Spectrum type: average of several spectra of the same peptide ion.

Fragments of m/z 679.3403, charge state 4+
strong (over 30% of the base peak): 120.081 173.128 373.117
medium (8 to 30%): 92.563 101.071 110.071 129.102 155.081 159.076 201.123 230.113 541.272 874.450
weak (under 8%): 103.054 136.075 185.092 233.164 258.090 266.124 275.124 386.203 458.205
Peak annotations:
541.272  y(4)
874.450  y(7)
201.123  b(2)
129.102  y(1)-H2O
386.203  y(3)-H2O
173.128  a(2)
155.081  int. PG
159.076  int. TG
230.113  int. TGA
258.090  int. PGC
266.124  int. HQ
275.124  int. HH
373.117  int. PGCD
101.071  immonium Q
110.071  immonium H
120.081  immonium F
Call: TVATAQFFITGAFPGCDIPVHHQEK - toss-up

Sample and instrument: The sample was taken from Escherichia coli. Note that fragmentation was by HCD.